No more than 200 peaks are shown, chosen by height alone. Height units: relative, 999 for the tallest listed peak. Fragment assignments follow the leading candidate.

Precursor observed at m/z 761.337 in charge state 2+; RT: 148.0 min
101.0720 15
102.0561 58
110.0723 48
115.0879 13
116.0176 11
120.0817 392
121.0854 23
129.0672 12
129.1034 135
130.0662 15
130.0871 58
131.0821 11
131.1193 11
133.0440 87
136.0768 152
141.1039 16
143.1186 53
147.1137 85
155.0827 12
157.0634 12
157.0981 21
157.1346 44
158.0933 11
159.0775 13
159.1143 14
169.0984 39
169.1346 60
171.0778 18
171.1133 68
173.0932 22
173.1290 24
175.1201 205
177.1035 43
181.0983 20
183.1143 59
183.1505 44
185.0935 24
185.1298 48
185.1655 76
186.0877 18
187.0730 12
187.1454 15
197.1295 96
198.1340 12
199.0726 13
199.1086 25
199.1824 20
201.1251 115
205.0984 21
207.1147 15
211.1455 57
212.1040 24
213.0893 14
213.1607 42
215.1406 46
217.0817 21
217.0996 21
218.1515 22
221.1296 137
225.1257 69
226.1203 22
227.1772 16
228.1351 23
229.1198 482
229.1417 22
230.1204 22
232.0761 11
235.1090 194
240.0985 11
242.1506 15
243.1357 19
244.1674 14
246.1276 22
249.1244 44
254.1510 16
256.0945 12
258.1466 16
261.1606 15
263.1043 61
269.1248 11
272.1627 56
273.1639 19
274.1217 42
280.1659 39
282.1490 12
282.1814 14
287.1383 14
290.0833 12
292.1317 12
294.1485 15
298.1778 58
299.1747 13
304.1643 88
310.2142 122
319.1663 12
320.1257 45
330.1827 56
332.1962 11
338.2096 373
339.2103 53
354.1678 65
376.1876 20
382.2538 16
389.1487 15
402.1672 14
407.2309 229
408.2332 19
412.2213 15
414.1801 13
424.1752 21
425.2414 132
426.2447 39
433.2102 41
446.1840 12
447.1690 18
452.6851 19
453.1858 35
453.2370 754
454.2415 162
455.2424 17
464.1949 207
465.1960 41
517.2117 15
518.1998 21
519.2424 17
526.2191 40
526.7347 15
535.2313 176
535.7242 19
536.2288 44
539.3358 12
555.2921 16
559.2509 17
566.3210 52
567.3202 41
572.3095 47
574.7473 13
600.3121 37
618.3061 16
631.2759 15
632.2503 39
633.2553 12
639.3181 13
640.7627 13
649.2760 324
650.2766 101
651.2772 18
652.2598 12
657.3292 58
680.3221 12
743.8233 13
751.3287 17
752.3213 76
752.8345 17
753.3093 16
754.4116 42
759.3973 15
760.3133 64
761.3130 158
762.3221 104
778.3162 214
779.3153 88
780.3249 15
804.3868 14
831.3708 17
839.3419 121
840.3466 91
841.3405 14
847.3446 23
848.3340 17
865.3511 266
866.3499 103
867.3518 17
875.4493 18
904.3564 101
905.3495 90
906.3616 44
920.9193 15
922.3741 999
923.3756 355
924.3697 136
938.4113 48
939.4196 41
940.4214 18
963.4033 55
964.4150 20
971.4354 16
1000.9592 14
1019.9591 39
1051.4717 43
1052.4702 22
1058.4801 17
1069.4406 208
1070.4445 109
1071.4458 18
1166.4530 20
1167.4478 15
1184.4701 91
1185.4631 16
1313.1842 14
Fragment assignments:
- y_8, 922.3741
- b_4, 453.2370
- int. LD, 229.1198
- F immonium, 120.0817
- b_3, 338.2096
- y_8+i, 923.3756
- y_5, 649.2760
- y_7, 865.3511
- y_6, 778.3162
- y_9, 1069.4406
- y_3, 464.1949
- y_1, 175.1201
- int. DF-CO, 235.1090
- y_4, 535.2313
- b_4+i, 454.2415
- a_4, 425.2414
- a_3, 310.2142
- int. LD-CO, 201.1251
- y_9+i, 1070.4445
- y_7+i, 866.3499
- y_8-H2O, 904.3564
- y_5+i, 650.2766
- a_2, 197.1295
- y_10, 1184.4701
- y_6+i, 779.3153
- y_2, 304.1643
- C(cam) immonium, 133.0440
- b_2, 225.1257
- int. DF, 263.1043
- E immonium, 102.0561
- b_6, 657.3292
- b_3+i, 339.2103
- a_5, 572.3095
- int. DFG, 320.1257
- int. FG-CO, 177.1035
- int. FGS-H2O, 274.1217
- int. LDFG, 433.2102
- y_3+i, 465.1960
- y_9-H2O²⁺, 526.2191
- y_5-NH3, 632.2503
- a_4+i, 426.2447
- b_5, 600.3121
- y_7-H2O, 847.3446
- F immonium+i, 121.0854
- int. LD+i, 230.1204
- int. FG, 205.0984
- y_7-H2O²⁺, 424.1752
- int. SE, 217.0817
- int. LL-CO, 199.1824
- int. LDF, 376.1876
- y_10-H2O, 1166.4530
- y_8-H2O²⁺, 452.6851
- int. NA, 186.0877
- y_3-NH3, 447.1690
- y_5+2i, 651.2772
- y_9+2i, 1071.4458
- b_4+2i, 455.2424
- b_10, 1058.4801
- y_7+2i, 867.3518
- y_10+i, 1185.4631
- int. LL, 227.1772
- b_2-H2O, 207.1147
- y_6+2i, 780.3249
- y_10-H2O+i, 1167.4478
- Q immonium, 101.0720
- int. SENA, 402.1672
- y_2-NH3, 287.1383
- b_6-H2O, 639.3181
- int. SE-H2O, 199.0726
- y_11-NH3²⁺, 640.7627
- a_2+i, 198.1340
- y_5-NH3+i, 633.2553
- int. FGS, 292.1317
- int. C(cam)E, 290.0833
- y_3-H2O, 446.1840
- int. AC(cam), 232.0761
- y_1-NH3, 158.0933
Best candidate: (pyro)-QLLDFGSENAC(cam)ER
Confidence: high
Modifications: cyclisation to pyroglutamate on the N-terminus and carbamidomethylation on C11 | Theoretical neutral mass: 1520.6566 Da | Precursor neutral mass: 1520.659 Da | Order taken from the database: Q1-L2

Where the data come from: Material from Homo sapiens was analysed. Recorded for this sample: method: Q Exactive, LC-MS/MS. For digestion, trypsin was used. Which fragmentation method? HCD.